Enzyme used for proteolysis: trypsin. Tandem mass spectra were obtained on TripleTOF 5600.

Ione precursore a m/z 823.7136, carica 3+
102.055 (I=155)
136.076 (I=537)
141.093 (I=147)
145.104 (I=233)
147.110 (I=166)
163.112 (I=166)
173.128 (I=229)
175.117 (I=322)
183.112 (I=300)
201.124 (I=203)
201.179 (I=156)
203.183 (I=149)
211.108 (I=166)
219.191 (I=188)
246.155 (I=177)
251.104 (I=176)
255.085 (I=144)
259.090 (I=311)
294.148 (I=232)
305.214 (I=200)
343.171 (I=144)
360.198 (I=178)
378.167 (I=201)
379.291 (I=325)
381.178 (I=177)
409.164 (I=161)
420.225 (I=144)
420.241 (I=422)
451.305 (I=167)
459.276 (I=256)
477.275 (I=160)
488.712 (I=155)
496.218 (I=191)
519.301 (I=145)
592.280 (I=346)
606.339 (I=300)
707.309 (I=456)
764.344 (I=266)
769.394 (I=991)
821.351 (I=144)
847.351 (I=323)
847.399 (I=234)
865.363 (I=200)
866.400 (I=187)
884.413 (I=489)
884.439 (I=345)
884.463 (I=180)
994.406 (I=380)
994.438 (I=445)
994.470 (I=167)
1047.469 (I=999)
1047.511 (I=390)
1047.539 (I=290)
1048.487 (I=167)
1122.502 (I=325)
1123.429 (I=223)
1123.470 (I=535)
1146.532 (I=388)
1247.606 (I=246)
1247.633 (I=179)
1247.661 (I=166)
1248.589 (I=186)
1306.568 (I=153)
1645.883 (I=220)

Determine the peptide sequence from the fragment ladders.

Charge 3+ and m/z 823.7136 put the neutral mass of the precursor at 2468.119 Da.

Starting from water plus a proton (19.018), the y series reads from the C-terminus:
y1 175.117: +156.099 = R
y2 246.155: +71.038 = A
y3 360.198: +114.043 = N
y4 459.276: +99.078 = V
y5 606.339: +147.063 = F
y6 769.394: +163.055 = Y
y7 884.413: +115.019 = D
y8 1047.469: +163.056 = Y
Last y ion to MH+: 1421.66 = an unread stretch

Start at 1.007 (a proton) and follow the b series from the N-terminus:
b1 420.241: +419.234 = D with the terminal +304.21
b3 592.280: +172.039 = a mass that would fit D + G
b4 707.309: +115.029 = D
b5 764.344: +57.035 = G
b7 994.438: +230.094 = a mass that would fit E + T, or M + V
b8 1123.470: +129.032 = E

From b 1123.470, y 1047.469 and the neutral mass: 299.19 = an unread stretch

Putting the steps together: [iTRAQ8plex]-D<gap 172.039>DG<gap 230.094>E<gap 299.19>YDYFVNAR. This is not a full sequence.

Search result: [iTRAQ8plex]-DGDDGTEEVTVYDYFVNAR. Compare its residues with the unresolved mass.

172.039: GD, 172.048 by calculation
230.094: TE, 230.090 by calculation
299.19: VTV, 299.185 by calculation
Calculated mass 2468.129 Da; observed 2468.119 Da.

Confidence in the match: 99%
Labelled peaks: y1 175.12, y2 246.16, y3 360.20, y4 459.28, y5 606.34, y6 769.39, y7 884.41, y8 1047.47, y10 1247.61, b1 420.24, b3 592.28, b4 707.31, b5 764.34, b7 994.44, b8 1123.47, y3-NH3 343.17, y7-H2O 866.40, int. VT-CO 173.13, int. VT-H2O 183.11, int. VT 201.12, int. EE 259.09, int. VYD 378.17, E immonium 102.06, Y immonium 136.08, cleaved tag 305.21